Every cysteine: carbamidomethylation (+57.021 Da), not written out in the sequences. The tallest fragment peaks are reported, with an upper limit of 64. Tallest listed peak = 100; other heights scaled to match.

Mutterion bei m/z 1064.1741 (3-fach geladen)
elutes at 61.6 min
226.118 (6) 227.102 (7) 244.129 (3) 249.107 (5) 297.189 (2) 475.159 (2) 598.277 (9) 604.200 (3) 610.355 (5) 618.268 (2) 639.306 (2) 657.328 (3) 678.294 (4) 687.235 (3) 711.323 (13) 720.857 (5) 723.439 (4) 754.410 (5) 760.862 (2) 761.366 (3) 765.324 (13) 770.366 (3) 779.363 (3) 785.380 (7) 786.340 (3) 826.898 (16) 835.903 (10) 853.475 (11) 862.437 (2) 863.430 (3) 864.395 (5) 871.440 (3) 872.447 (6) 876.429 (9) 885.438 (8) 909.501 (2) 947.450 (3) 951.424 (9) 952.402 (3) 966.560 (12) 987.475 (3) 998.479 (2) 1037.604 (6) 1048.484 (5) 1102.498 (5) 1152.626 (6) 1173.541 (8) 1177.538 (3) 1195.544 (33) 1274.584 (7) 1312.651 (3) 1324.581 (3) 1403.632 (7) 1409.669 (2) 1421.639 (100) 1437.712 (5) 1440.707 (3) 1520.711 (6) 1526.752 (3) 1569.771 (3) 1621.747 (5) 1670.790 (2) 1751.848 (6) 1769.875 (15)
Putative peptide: DKPAKDVVIADCGAETVPEPFSVSKDDATE, 0.99
Modified residues: only the fixed ones
Share of listed intensity explained: 81%
Bonds covered: 18 of 29
Residues whose order the peaks leave open: D1-K2, P3-V7, G13-A14, P20-F21, K25-A28, T29-E30
Peak labels: 226.118 = b2-18, 227.102 = b2-17, 244.129 = b2, 249.107 = y2, 297.189 = int. KPA, 598.277 = y11^2, 610.355 = int. PAKDVV, 678.294 = y6, 711.323 = y13^2, 720.857 = b14^2, 754.410 = b7, 760.862 = y14^2, 761.366 = y14^2 iso1, 765.324 = y7, 785.380 = b15^2, 826.898 = b16-18^2, 835.903 = b16^2, 853.475 = b8, 864.395 = y8, 876.429 = b17-18^2, 885.438 = b17^2, 951.424 = y9, 966.560 = b9, 998.479 = b19^2, 1037.604 = b10, 1152.626 = b11, 1177.538 = y11-18, 1195.544 = y11, 1312.651 = b12, 1324.581 = y12, 1403.632 = y13-18, 1421.639 = y13, 1440.707 = b14, 1520.711 = y14, 1569.771 = b15, 1621.747 = y15, 1670.790 = b16, 1751.848 = b17-18, 1769.875 = b17

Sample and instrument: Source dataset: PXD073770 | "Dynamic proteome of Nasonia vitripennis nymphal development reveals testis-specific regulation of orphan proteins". Sample source (organism): Nasonia vitripennis. Enzymatic digestion was performed using trypsin. Mass spectrometer: Q Exactive HF.